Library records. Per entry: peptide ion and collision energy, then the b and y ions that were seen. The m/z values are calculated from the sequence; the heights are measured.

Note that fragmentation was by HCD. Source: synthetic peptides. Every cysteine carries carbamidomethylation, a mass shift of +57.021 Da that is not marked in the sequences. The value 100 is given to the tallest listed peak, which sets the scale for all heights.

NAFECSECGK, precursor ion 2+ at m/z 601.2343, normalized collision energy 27
[1016.381,100.0] [y_8]
[869.313,77.0] [y_7]
[740.270,60.0] [y_6]
[186.087,42.0] [b_2]
[333.156,34.0] [b_3]
[508.694,33.0] [y_8(2+)]
[580.240,20.0] [y_5]
[364.165,12.0] [y_3]
[462.198,7.0] [b_4]
[204.134,6.0] [y_2]
[493.208,5.0] [y_4]
[544.213,5.0] [y_9(2+)]
[1087.418,5.0] [y_9]
[147.113,2.0] [y_1]
[370.639,2.0] [y_6(2+)]
[435.160,2.0] [y_7(2+)]

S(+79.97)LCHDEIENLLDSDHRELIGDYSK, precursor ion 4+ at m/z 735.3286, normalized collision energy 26
[824.402,100.0] [y_14(2+)]
[767.860,88.0] [y_13(2+)]
[937.966,26.0] [y_16(2+)]
[710.347,22.0] [y_12(2+)]
[609.317,19.0] [y_10(2+)]
[1178.418,17.0] [b_9]
[880.944,16.0] [y_15(2+)]
[935.333,16.0] [b_7]
[589.713,12.0] [b_9(2+)]
[646.255,12.0] [b_10(2+)]
[668.660,12.0] [y_17(3+)]
[625.646,11.0] [y_16(3+)]
[822.249,11.0] [b_6]
[1002.487,9.0] [y_17(2+)]
[549.937,8.0] [y_14(3+)]
[147.113,7.0] [y_1]
[397.208,7.0] [y_3]
[587.632,7.0] [y_15(3+)]
[833.398,7.0] [y_21(3+)]
[1064.375,7.0] [b_8]
[569.257,5.0] [y_5]
[924.467,5.0] [y_8]
[1291.502,5.0] [b_10]
[532.691,4.0] [b_8(2+)]
[666.831,4.0] [y_11(2+)]
[706.355,4.0] [y_18(3+)]
[473.900,2.0] [y_12(3+)]
[512.235,2.0] [y_4]

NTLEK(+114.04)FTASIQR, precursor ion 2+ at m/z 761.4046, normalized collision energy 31
[822.447,100.0] [y_7]
[675.378,64.0] [y_6]
[1193.627,54.0] [y_9]
[1064.585,53.0] [y_8]
[704.383,35.0] [y_11(2+)]
[216.098,34.0] [b_2]
[503.294,32.0] [y_4]
[574.331,32.0] [y_5]
[653.859,25.0] [y_10(2+)]
[1306.711,18.0] [y_10]
[532.796,15.0] [y_8(2+)]
[303.178,14.0] [y_2]
[329.182,14.0] [b_3]
[458.225,13.0] [b_4]
[175.119,12.0] [y_1]
[700.362,12.0] [b_5]
[416.262,9.0] [y_3]
[597.317,9.0] [y_9(2+)]
[847.431,6.0] [b_6]
[948.479,3.0] [b_7]
[1019.516,3.0] [b_8]
[1219.632,1.0] [b_10]
[1347.690,1.0] [b_11]

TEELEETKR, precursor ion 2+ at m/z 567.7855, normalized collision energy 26
[904.473,100.0] [y_7]
[231.098,73.0] [b_2]
[775.431,64.0] [y_6]
[662.347,59.0] [y_5]
[452.740,52.0] [y_7(2+)]
[360.140,43.0] [b_3]
[533.304,23.0] [y_4]
[517.262,20.0] [y_8(2+)]
[473.224,12.0] [b_4]
[175.119,10.0] [y_1]
[404.262,10.0] [y_3]
[602.267,7.0] [b_5]
[1033.516,5.0] [y_8]
[388.219,4.0] [y_6(2+)]
[731.309,3.0] [b_6]
[303.214,2.0] [y_2]

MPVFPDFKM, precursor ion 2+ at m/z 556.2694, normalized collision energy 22
[490.749,100.0] [y_8(2+)]
[637.301,51.0] [y_5]
[425.222,46.0] [y_3]
[980.491,46.0] [y_8]
[687.317,43.0] [b_6]
[784.370,39.0] [y_6]
[883.438,32.0] [y_7]
[328.169,31.0] [b_3]
[834.385,27.0] [b_7]
[475.237,25.0] [b_4]
[229.101,14.0] [b_2]
[481.744,12.0] [b_8(2+)]
[150.058,11.0] [y_1]
[962.480,10.0] [b_8]
[278.153,8.0] [y_2]
[442.223,3.0] [y_7(2+)]

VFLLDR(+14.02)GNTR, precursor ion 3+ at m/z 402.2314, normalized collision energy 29
[479.775,100.0] [y_8(2+)]
[553.309,67.0] [y_9(2+)]
[423.233,20.0] [y_7(2+)]
[309.178,19.0] [y_5(2+)]
[175.119,6.0] [y_1]
[247.144,6.0] [b_2]
[366.691,4.0] [y_6(2+)]
[447.231,4.0] [y_4]
[276.167,3.0] [y_2]

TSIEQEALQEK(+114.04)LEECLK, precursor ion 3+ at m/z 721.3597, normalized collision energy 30
[189.087,100.0] [b_2]
[791.397,98.0] [y_6]
[678.313,97.0] [y_5]
[930.954,93.0] [y_14(2+)]
[1162.577,59.0] [y_8]
[549.270,57.0] [y_4]
[1033.535,53.0] [y_7]
[1290.636,47.0] [y_9]
[420.228,43.0] [y_3]
[987.496,43.0] [y_15(2+)]
[802.403,39.0] [y_12(2+)]
[866.433,38.0] [y_13(2+)]
[147.113,32.0] [y_1]
[737.882,32.0] [y_11(2+)]
[702.364,31.0] [y_10(2+)]
[517.271,25.0] [y_7(2+)]
[645.822,24.0] [y_9(2+)]
[1403.720,22.0] [y_10]
[260.197,21.0] [y_2]
[431.214,21.0] [b_4]
[1474.757,17.0] [y_11]
[759.352,16.0] [b_7]
[1031.012,16.0] [y_16(2+)]
[302.171,15.0] [b_3]
[688.315,13.0] [b_6]
[581.792,12.0] [y_8(2+)]
[559.272,9.0] [b_5]
[872.436,8.0] [b_8]
[1603.800,6.0] [y_12]
[1008.483,4.0] [b_16(2+)]
[1000.495,3.0] [b_9]
[275.139,2.0] [y_4(2+)]

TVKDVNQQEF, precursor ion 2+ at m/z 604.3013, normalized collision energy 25
[521.762,100.0] [b_9(2+)]
[166.086,86.7] [y_1]
[543.314,67.3] [b_5]
[201.123,56.1] [b_2]
[457.241,55.1] [b_8(2+)]
[1007.479,55.1] [y_8]
[913.474,52.1] [b_8]
[785.415,46.9] [b_7]
[1042.516,41.8] [b_9]
[657.357,39.8] [b_6]
[295.129,32.6] [y_2]
[423.187,31.6] [y_3]
[665.289,25.5] [y_5]
[393.211,21.4] [b_7(2+)]
[444.245,21.4] [b_4]
[551.246,13.3] [y_4]
[504.243,12.2] [y_8(2+)]
[329.218,9.2] [b_3]

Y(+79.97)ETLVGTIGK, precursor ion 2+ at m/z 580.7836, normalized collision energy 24
[475.287,100.0] [y_5]
[788.488,62.0] [y_8]
[574.356,59.0] [y_6]
[373.080,43.0] [b_2]
[687.440,29.0] [y_7]
[474.127,26.0] [b_3]
[204.134,21.0] [y_2]
[587.211,17.0] [b_4]
[686.280,17.0] [b_5]
[317.218,11.0] [y_3]
[418.266,6.0] [y_4]
[147.113,3.0] [y_1]
[917.530,3.0] [y_9]
[844.349,2.0] [b_7]
[957.433,2.0] [b_8]
[743.301,1.0] [b_6]

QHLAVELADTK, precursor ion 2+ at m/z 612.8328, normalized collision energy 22
[959.541,100.0] [y_9]
[846.457,71.0] [y_8]
[248.160,63.0] [y_2]
[676.351,48.0] [y_6]
[266.125,44.0] [b_2]
[775.420,35.0] [y_7]
[379.209,23.0] [b_3]
[977.505,20.0] [b_9]
[548.803,18.0] [y_10(2+)]
[434.225,17.0] [y_4]
[549.314,14.0] [b_5]
[547.309,11.0] [y_5]
[363.187,10.0] [y_3]
[450.246,5.0] [b_4]
[147.113,4.0] [y_1]
[678.357,3.0] [b_6]
[791.441,3.0] [b_7]

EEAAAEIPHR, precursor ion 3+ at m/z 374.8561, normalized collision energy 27
[409.231,100.0] [y_3]
[522.315,19.0] [y_4]
[651.357,16.0] [y_5]
[361.701,14.0] [y_6(2+)]
[205.119,13.0] [y_3(2+)]
[722.394,13.0] [y_6]
[175.119,11.0] [y_1]
[397.219,7.0] [y_7(2+)]
[312.178,6.0] [y_2]
[261.661,5.0] [y_4(2+)]
[259.092,3.0] [b_2]
[326.182,3.0] [y_5(2+)]
[330.130,2.0] [b_3]
[432.738,2.0] [y_8(2+)]
[472.204,2.0] [b_5]
[793.432,2.0] [y_7]
[401.167,1.0] [b_4]

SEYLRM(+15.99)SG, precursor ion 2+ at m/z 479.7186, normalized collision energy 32
[742.355,100.0] [y_6]
[217.082,63.2] [b_2]
[579.292,48.3] [y_5]
[466.208,35.6] [y_4]
[163.071,8.0] [y_2]
[371.681,8.0] [y_6(2+)]
[380.145,8.0] [b_3]
[649.330,5.7] [b_5]
[871.398,5.7] [y_7]
[310.107,3.4] [y_3]

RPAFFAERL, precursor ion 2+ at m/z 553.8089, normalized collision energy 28
[950.509,100.0] [y_8]
[488.262,82.0] [b_8(2+)]
[819.415,58.0] [b_7]
[288.203,38.0] [y_2]
[690.372,29.0] [b_6]
[619.335,18.0] [b_5]
[475.758,16.0] [y_8(2+)]
[853.457,16.0] [y_7]
[472.267,10.0] [b_4]
[782.420,8.0] [y_6]
[132.102,7.0] [y_1]
[254.161,7.0] [b_2]
[635.351,7.0] [y_5]
[325.198,3.0] [b_3]
[345.690,3.0] [b_6(2+)]